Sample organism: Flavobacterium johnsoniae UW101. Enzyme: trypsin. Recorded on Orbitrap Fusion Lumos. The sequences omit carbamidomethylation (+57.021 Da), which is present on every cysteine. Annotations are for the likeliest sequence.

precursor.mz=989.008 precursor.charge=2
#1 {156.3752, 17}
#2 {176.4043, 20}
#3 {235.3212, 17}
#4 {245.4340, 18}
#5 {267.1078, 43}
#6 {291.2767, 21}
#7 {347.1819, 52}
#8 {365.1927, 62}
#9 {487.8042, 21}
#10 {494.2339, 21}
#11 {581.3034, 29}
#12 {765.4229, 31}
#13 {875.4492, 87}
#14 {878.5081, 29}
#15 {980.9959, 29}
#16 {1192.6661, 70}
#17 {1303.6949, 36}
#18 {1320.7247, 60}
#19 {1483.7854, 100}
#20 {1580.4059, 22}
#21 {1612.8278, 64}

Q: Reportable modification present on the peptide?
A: No modifications to list.

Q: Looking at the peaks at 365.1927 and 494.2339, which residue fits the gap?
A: The difference is 129.0412, which corresponds to glutamate (E), residue mass 129.0426.

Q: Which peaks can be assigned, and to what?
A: 581.3034 is y5, 765.4229 is y7 +LA, 878.5081 is y8 +I, 1192.6661 is y11 +GKE, 1320.7247 is y12 +Q, 1483.7854 is y13 +Y, 1612.8278 is y14 +E, 875.4492 is y15^2 +H, 365.1927 is b3 +NIH, 494.2339 is b4 +E, 1303.6949 is y12-NH3, 347.1819 is b3-H2O, 267.1078 is int HE

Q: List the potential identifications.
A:
1) NIHEYQGKEILASYGVR (prob. 99%)

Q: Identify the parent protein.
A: Succinate--CoA ligase [ADP-forming] subunit beta (sucC, A5FHX8), residues 2 to 18.